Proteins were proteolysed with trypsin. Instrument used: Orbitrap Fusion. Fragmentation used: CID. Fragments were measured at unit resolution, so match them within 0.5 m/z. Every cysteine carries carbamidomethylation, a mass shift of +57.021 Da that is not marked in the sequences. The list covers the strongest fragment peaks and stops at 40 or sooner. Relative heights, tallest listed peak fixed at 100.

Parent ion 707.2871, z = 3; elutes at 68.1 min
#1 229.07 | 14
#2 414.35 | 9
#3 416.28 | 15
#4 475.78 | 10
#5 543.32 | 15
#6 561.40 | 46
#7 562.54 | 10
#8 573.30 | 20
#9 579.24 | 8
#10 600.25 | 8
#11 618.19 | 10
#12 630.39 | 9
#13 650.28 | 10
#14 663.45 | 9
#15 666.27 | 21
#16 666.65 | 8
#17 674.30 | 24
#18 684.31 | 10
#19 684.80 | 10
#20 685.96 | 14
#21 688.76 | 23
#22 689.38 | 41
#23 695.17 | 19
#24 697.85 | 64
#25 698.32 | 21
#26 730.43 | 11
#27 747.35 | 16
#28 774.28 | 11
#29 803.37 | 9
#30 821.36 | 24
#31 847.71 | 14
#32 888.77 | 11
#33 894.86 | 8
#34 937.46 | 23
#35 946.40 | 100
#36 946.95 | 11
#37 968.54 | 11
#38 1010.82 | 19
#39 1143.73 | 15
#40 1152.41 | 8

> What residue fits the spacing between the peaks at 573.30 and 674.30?
Here the gap is 101.00, a match for threonine (T) with its residue mass of 101.05.

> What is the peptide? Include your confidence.
VEDDCDRDFFM[Oxidation]TPEEAK
Match confidence: secure

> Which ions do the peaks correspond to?
y5 = 573.30, y6 = 674.30, y7 = 821.36, y8 = 968.54, y14(2+) = 888.77, y15(2+) = 946.40, y16(2+) = 1010.82, b2 = 229.07, b9 = 1152.41, b10(2+) = 650.28, b12(2+) = 774.28, y7-H2O = 803.37, y8-H2O(2+) = 475.78, y11-H2O(2+) = 684.80, y15-H2O(2+) = 937.46

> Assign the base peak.
m/z 946.40 is due to y15(2+), that is, the last 15 residues (DDCDRDFFMTPEEAK), charge 2+.

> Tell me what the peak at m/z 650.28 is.
The peak at m/z 650.28 is assigned to b10(2+), which represents the first 10 residues (VEDDCDRDFF), charge 2+.